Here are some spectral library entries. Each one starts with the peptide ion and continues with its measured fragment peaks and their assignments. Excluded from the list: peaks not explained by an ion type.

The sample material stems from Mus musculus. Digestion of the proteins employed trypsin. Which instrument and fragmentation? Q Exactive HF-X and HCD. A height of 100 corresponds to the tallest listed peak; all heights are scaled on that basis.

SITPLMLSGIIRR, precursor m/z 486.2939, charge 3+
173.1285  100.0 <a2>
578.3546  55.4 <y10^2>
628.8784  42.6 <y11^2>
201.1234  36.5 <b2>
473.2867  19.2 <y8^2>
529.8290  18.8 <y9^2>
175.1191  16.6 <y1>
183.1492  12.6 <int(PL-CO)>
211.1440  11.5 <int(PL)>
385.9055  10.4 <y10^3>
302.1700  5.3 <b3>
407.7653  5.1 <y7^2>
684.4147  4.8 <y6-NH3>
312.1909  3.9 <int(ITP)>
342.1844  3.8 <int(PLM)>
797.4970  3.7 <y7-NH3>
928.5359  3.6 <y8-NH3>
701.4426  3.4 <y6>
215.1396  2.6 <int(IT)>
814.5291  2.2 <y7>
945.5650  2.0 <y8>
1041.6204  1.2 <y9-NH3>
Match confidence: 0.99

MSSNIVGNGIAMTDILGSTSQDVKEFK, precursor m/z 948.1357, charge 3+
1225.6035  100.0 <y11>
1155.5895  56.7 <y22^2>
1338.6874  52.0 <y12>
1106.0509  45.6 <y21^2>
533.2373  39.7 <b5>
420.1540  32.0 <b4>
505.2429  30.1 <a5>
1667.8429  27.7 <y15>
650.3926  22.8 <y5>
402.1992  21.7 <int(SSNI)>
551.3195  21.4 <y4>
1869.9371  19.8 <y17>
1566.8101  19.6 <y14>
219.0799  19.1 <b2>
402.1435  16.8 <b4-H2O>
294.1807  16.8 <y2>
516.2142  16.3 <b5-NH3>
1451.7628  15.7 <y13>
315.1670  15.2 <int(SNI)>
1798.8895  13.8 <y16>
423.2247  13.0 <y3>
289.1136  12.2 <int(SSN)>
374.2035  8.1 <y6-H2O^2>
Match confidence: 0.99